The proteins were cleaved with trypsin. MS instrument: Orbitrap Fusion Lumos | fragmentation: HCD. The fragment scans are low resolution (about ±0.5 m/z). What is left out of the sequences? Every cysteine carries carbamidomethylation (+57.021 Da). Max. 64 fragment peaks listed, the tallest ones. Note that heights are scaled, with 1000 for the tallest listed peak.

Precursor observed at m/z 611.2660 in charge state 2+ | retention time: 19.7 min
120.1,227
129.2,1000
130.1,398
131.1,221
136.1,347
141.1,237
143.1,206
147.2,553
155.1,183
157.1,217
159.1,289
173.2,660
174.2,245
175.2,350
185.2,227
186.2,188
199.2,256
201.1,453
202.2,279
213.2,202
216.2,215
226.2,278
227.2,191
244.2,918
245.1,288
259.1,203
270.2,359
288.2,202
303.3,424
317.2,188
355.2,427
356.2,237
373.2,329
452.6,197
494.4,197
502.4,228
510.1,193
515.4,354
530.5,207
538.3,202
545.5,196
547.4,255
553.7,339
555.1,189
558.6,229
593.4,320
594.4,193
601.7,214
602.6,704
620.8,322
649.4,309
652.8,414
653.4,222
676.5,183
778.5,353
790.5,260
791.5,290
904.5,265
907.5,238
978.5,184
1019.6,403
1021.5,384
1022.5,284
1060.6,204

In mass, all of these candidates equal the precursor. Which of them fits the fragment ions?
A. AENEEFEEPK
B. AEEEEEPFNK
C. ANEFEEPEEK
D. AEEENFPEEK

The answer is A. The counts of b and y ions that match are 10 for A, 4 for B, 4 for C and 5 for D.

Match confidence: 99%
Peak assignments:
147.2 y1
244.2 y2
373.2 y3
502.4 y4
649.4 y5
778.5 y6
907.5 y7
1021.5 y8
201.1 b2
978.5 b8
129.2 y1-18
226.2 y2-18
173.2 a2
602.6 p-18^2
120.1 imm. F
1022.5 y8 iso1